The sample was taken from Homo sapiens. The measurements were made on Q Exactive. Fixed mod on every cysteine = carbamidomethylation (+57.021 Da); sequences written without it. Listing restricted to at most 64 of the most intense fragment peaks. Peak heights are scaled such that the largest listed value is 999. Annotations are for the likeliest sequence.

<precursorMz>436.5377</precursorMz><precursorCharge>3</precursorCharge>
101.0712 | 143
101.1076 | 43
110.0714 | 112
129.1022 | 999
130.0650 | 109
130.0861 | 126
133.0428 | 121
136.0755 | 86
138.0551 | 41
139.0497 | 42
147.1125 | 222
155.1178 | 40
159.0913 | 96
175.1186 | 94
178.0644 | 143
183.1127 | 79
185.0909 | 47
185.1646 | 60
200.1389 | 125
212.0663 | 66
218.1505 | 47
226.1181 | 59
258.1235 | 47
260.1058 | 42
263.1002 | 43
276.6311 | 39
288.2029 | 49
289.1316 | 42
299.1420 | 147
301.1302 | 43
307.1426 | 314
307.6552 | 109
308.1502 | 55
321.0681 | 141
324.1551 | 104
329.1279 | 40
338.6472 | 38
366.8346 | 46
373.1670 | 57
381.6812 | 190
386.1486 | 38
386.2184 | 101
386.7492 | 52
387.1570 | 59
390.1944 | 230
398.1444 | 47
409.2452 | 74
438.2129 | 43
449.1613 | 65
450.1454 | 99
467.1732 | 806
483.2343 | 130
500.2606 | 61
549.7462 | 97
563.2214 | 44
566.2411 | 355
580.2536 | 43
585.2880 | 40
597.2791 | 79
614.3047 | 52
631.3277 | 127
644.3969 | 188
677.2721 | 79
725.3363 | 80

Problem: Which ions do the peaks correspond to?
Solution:
147.1125 → y1
307.1426 → y2
467.1732 → y3
566.2411 → y4
200.1389 → b2
386.2184 → b3
500.2606 → b4
614.3047 → b5
307.6552 → b5++
129.1022 → y1-H2O
130.0861 → y1-NH3
289.1316 → y2-H2O
449.1613 → y3-H2O
450.1454 → y3-NH3
677.2721 → y5-NH3
183.1127 → b2-NH3
483.2343 → b4-NH3
597.2791 → b5-NH3
299.1420 → b5-NH3++
725.3363 → b6-NH3
101.1076 → a1
258.1235 → internal AW
260.1058 → internal VC
301.1302 → internal WN
321.0681 → internal CC
101.0712 → imm. Q
133.0428 → imm. C(cam)
159.0913 → imm. W
308.1502 → y2 iso1

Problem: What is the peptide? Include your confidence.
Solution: KAWNNQVCCK
Match confidence: near certain